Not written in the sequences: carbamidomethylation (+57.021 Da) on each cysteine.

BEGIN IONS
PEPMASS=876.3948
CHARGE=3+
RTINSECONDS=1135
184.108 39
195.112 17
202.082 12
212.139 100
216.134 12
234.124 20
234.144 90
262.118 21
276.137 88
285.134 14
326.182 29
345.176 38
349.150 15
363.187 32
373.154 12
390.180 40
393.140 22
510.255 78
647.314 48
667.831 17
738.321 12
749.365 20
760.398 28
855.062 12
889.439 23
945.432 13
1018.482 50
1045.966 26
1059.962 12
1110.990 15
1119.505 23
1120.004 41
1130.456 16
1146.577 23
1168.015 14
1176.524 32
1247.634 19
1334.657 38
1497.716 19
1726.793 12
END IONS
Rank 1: M[+15.9949]KNFSNYNDYSTKEELHFESK [99%]
Modifications: oxidation on M1 | Theoretical neutral mass: 2626.1646 Da | Organism: Roseburia intestinalis
Annotated peaks:
| m/z | ion |
|---|---|
| 234.144 | y2 |
| 363.187 | y3 |
| 510.255 | y4 |
| 647.314 | y5 |
| 760.398 | y6 |
| 889.439 | y7 |
| 1018.482 | y8 |
| 1146.577 | y9 |
| 1247.634 | y10 |
| 1334.657 | y11 |
| 667.831 | y11++ |
| 1497.716 | y12 |
| 749.365 | y12++ |
| 1726.793 | y14 |
| 945.432 | y15++ |
| 1045.966 | y17++ |
| 1119.505 | y18++ |
| 1176.524 | y19++ |
| 276.137 | b2 |
| 390.180 | b3 |
| 738.321 | b6 |
| 1130.456 | b9 |
| 216.134 | y2-H2O |
| 345.176 | y3-H2O |
| 1110.990 | y18-NH3++ |
| 1168.015 | y19-NH3++ |
| 212.139 | b2-CH4SO |
| 326.182 | b3-CH4SO |
| 373.154 | b3-NH3 |
| 855.062 | p-CH4SO+++ |
| 202.082 | internal SN |
| 234.124 | internal NF-CO |
| 262.118 | internal NF |
| 285.134 | internal HF |
| 349.150 | internal NFS |
| 393.140 | internal YND |
| 1120.004 | y18++ isotope |

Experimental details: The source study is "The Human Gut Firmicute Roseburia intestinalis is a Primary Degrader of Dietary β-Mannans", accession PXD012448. The sample originates from Roseburia intestinalis L1-82. Conditions of this sample: strain: L1-82; genome: PRJNA30005; medium: YCFA with 0.5% glucose; time: mid-exponential phase. Proteins were digested with trypsin. Instrument used: Q Exactive. Fragmentation used: HCD.